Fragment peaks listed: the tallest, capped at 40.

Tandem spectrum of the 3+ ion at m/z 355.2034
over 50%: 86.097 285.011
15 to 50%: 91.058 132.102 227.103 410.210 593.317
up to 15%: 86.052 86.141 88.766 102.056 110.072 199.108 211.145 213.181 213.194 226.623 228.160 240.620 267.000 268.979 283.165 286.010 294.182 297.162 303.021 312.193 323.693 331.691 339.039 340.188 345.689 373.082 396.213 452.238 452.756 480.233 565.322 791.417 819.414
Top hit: REGHLPEIL
Probability correct: 0.99
Alternatives: nothing close
Mods: none
Elemental formula: C47H78N14O14
Calculated monoisotopic mass: 1062.5822 Da
Error: +5.8 ppm
Bond coverage: 5 of 8
Protein match: Cystine/glutamate transporter (SLC7A11, Q9UPY5)
Protein positions: 347-355
Species: Homo sapiens
Measured neutral mass: 1062.588 Da
Order not fixed by the main ion series: R1-H4
Interpreted peaks:
86.097  imm. L/I
102.056  imm. E
110.072  imm. H
132.102  y1+
199.108  int(PE-CO)
211.145  int(LP)
227.103  int(PE)
240.620  b4++
297.162  b5++
340.188  int(LPE)
345.689  b6++
410.210  b7++
452.238  a4+
480.233  b4+
565.322  a5+
593.317  b5+
791.417  a7+
819.414  b7+

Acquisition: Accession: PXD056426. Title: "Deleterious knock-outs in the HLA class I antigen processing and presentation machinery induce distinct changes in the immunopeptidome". The sample originates from Homo sapiens. Sample conditions: strain: HAP1; material: cultured cells; extract: HLA class I immunopeptides (W6/32 immunoprecipitation). The peptides were not produced by a protease digestion step. Run on Q Exactive HF, fragmented with HCD.